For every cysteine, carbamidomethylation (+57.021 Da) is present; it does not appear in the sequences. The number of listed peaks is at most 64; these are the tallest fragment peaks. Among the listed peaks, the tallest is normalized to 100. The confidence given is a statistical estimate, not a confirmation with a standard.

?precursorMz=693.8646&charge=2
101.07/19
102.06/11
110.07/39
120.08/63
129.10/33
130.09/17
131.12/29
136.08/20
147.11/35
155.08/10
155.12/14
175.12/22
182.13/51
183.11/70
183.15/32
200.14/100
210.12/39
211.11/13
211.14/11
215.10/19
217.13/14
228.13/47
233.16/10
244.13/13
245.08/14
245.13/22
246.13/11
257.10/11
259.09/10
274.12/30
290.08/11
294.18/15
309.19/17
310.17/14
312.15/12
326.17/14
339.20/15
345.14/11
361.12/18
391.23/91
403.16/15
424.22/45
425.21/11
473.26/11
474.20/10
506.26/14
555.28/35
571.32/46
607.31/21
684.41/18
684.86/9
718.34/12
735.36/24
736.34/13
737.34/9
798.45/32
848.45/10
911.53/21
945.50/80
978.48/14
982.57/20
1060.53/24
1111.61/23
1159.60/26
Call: QVVDPIQTDPFK
Reliability: very strong
Modified residues: none | Molecular formula: C63H99N15O20 | Monoisotopic mass: 1385.7191 Da | Explained intensity: 62% | Backbone bonds with an ion: 10 of 11 | Protein: Microtubule-associated protein 4 (MAP4, P27816) | Residues: 131-142 | Species: Homo sapiens | Order not shown by the fragments: Q1-V2
Fragment assignments: 147.11 (y(1)+) | 294.18 (y(2)+) | 391.23 (y(3)+) | 506.26 (y(4)+) | 607.31 (y(5)+) | 735.36 (y(6)+) | 848.45 (y(7)+) | 945.50 (y(8)+) | 473.26 (y(8)++) | 1060.53 (y(9)+) | 1159.60 (y(10)+) | 228.13 (b(2)+) | 129.10 (y(1)-H2O+) | 130.09 (y(1)-NH3+) | 718.34 (y(6)-NH3+) | 210.12 (b(2)-H2O+) | 211.11 (b(2)-NH3+) | 309.19 (b(3)-H2O+) | 310.17 (b(3)-NH3+) | 424.22 (b(4)-H2O+) | 978.48 (b(9)-H2O+) | 101.07 (a(1)+) | 200.14 (a(2)+) | 684.86 (precursor-H2O++) | 183.15 (int PI-CO) | 211.14 (int PI) | 215.10 (int VD) | 217.13 (int PF-CO) | 245.13 (int PF) | 312.15 (int VDP) | 326.17 (int DPI) | 339.20 (int PIQ) | 345.14 (int QTD) | 555.28 (int PIQTD) | 120.08 (imm F)

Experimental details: The sample was sourced from Homo sapiens. Sample conditions: run type: fraction series; strain: MHCC97H; material: cells; health: hepatocellular carcinoma; method: Q Exactive, data-dependent LC-MS/MS. Fragmentation used: HCD.